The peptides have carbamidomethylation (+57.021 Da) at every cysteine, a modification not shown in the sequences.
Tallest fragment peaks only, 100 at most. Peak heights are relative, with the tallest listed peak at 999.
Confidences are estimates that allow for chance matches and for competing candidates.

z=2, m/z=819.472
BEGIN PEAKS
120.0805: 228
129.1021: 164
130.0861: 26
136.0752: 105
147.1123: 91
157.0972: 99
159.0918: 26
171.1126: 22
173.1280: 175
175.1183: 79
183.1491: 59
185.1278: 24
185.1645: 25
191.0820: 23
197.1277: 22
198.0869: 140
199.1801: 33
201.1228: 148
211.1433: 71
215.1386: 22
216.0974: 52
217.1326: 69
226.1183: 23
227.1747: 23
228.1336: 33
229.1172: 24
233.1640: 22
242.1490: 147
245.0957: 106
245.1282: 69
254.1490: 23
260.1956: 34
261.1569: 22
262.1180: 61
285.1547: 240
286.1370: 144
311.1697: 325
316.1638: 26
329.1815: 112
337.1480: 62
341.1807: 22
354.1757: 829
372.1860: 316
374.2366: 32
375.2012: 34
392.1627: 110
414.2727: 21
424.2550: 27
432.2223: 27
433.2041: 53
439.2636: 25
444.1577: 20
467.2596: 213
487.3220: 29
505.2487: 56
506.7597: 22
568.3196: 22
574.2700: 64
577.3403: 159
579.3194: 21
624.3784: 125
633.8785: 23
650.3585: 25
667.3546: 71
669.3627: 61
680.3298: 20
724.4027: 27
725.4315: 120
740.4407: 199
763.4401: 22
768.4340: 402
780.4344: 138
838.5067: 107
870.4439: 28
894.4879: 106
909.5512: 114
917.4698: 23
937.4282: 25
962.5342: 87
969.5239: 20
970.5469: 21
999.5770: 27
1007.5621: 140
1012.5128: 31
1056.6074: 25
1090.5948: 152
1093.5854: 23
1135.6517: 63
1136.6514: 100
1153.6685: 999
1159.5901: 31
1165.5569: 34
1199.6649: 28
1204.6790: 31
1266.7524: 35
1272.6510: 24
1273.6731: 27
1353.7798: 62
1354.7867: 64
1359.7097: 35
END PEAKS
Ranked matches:
1. [Carbamyl]-LQSLPFALTHLNLK - almost certain
Formula: C76H124N20O20
Calculated mass: 1636.9301 Da
Protein match: Protein scribble homolog (SCRIB, Q14160)
Protein positions: 370-383
Taxon: Homo sapiens
Neutral mass: 1636.929 Da
Residues whose order the peaks leave open: none
Fragment assignments:
120.0805,F immonium
129.1021,a1
130.0861,y1-NH3
147.1123,y1
157.0972,b1
173.1280,int SL-CO
183.1491,int LP-CO
185.1278,int AL
197.1277,int LT-H2O
198.0869,int QS-H2O
201.1228,int SL
211.1433,int LP
215.1386,int LT
216.0974,int QS
217.1326,int PF-CO
228.1336,int LN
245.1282,int PF
260.1956,y2
285.1547,b2
311.1697,int QSL-H2O
316.1638,int PFA
329.1815,int QSL
354.1757,b3-H2O
372.1860,b3
374.2366,y3
467.2596,b4-H2O
487.3220,y4
577.3403,y10(2+)
624.3784,y5
633.8785,y11(2+)
667.3546,int PFALTH
725.4315,y6
838.5067,y7
909.5512,y8
1056.6074,y9
1135.6517,y10-H2O
1136.6514,y10-NH3
1153.6685,y10
1266.7524,y11
1353.7798,y12
1354.7867,y12 isotope

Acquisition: Sample source (organism): Homo sapiens. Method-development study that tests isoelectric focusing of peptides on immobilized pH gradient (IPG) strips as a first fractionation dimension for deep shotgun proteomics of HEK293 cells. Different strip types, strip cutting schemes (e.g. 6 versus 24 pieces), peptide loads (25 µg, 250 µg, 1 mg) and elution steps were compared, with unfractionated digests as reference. The sample: run type: fraction series; strain: HEK293; material: cells; dose: 1 mg peptide; fraction: 06. The digesting enzyme was trypsin. The peptide ions were fragmented by HCD.